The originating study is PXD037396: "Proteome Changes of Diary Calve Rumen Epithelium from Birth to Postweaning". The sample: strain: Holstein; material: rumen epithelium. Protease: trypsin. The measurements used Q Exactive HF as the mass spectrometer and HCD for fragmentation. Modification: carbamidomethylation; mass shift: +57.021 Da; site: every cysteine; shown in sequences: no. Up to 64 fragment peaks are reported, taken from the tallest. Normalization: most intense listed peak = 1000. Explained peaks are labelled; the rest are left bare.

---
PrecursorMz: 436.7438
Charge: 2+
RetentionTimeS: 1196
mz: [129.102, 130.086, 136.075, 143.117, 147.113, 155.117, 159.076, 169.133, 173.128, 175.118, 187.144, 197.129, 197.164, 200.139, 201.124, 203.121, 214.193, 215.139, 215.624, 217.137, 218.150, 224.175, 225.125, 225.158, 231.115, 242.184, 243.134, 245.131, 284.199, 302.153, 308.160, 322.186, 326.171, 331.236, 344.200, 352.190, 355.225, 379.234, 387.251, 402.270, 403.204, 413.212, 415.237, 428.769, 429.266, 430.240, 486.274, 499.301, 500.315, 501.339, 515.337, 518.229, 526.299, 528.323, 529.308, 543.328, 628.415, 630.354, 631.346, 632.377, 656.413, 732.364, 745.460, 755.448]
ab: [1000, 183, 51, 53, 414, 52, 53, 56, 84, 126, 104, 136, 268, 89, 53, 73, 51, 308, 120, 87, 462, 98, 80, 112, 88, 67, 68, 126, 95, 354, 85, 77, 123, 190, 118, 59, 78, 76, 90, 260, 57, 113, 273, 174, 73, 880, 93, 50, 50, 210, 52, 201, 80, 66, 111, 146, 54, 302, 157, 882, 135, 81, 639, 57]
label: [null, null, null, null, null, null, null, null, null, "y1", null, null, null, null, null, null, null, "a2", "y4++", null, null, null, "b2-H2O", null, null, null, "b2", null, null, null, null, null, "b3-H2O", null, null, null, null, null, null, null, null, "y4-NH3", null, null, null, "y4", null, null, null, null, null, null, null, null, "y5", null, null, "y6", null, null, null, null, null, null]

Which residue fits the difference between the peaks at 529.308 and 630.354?
The distance between the peaks is 101.046, which fits the residue mass of threonine (T), 101.048.

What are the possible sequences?
* ELTVPGTR [0.98]
Probable second peptide in the scan: KLMVALAK, 2+, precursor 437.28. Ions: y1 147.113, y2 218.150, b2 242.184, y3 331.236, y4 402.270, y5 501.339, b5 543.328, y6 632.377, b6 656.413, y7 745.460